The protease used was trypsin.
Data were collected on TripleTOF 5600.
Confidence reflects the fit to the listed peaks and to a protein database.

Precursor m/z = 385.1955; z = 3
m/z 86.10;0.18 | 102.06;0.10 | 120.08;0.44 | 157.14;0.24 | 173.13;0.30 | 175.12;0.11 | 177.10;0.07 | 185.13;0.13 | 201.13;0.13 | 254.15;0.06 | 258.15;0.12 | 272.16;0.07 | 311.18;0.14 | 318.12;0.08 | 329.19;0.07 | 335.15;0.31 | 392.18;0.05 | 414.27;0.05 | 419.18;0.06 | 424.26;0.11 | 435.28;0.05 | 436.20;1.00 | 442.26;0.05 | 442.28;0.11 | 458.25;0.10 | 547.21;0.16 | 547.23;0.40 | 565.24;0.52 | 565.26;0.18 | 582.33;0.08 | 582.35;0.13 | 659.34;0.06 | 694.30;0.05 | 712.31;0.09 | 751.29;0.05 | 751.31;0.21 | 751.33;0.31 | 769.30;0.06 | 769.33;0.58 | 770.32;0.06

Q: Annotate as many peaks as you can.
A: {"y1 +R": 175.12, "y2 +C[Carbamidomethyl]": 335.15, "y3 +T": 436.20, "y4 +E": 565.24, "y5 +F": 712.31, "y6 +G": 769.33, "b2 +AL": 185.13, "b3 +S": 272.16, "b5 +IG": 442.28, "y2-NH3": 318.12, "y3-NH3": 419.18, "y4-H2O": 547.23, "y5-H2O": 694.30, "y6-H2O": 751.33, "b3-H2O": 254.15, "b5-H2O": 424.26, "a2": 157.14, "a5": 414.27, "SIG internal": 258.15, "imm. L/I": 86.10, "imm. E": 102.06, "imm. F": 120.08}

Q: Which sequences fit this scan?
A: ALSIGFETC[Carbamidomethyl]R (confidence 0.99)

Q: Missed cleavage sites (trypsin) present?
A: Missed cleavages: none.

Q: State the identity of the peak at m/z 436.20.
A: That's y3 at m/z 436.20, in other words the last 3 residues (TCR), charge 1+.

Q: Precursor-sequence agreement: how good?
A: The m/z calculates to 385.1939, so the error is +4.3 ppm.